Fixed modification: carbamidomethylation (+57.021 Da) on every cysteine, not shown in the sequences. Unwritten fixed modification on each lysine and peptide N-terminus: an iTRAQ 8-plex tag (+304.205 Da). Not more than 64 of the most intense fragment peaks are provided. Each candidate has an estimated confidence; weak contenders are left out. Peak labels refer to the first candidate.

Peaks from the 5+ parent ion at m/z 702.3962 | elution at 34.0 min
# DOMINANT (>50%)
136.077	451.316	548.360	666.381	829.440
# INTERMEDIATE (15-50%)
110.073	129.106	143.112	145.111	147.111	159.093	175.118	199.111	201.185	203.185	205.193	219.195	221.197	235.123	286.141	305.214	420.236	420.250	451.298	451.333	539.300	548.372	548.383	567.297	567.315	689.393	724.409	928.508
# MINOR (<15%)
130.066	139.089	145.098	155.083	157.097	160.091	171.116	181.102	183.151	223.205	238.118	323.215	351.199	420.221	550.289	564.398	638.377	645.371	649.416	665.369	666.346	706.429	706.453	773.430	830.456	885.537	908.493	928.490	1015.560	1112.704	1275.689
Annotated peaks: immonium Y 136.077 | whole tag 305.214 | b1 420.236 | y1 451.316 | y2 548.372 | b2 567.315 | a3 638.377 | y3 649.416 | b3 666.381 | b4 829.440 | b5 928.508 | b6 1015.560
Assignment: DFVYVSQDPKDQLLLGPTYATPK
Estimated confidence: probable, 90%
PTMs: only the fixed ones | Formula: C141[13C]21H255N36[15N]3O46 | Monoisotopic mass: 3506.9429 Da | Precursor mass error: +0.5 ppm | Share of listed intensity explained: 35% | Bonds covered: 9 of 22 | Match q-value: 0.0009 | Stretches of unproven order: Q7-A20

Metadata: Sample organism: Felis catus. Conditions of this sample: time: 7 days post-infection. Protease used: trypsin. Which instrument? TripleTOF 5600.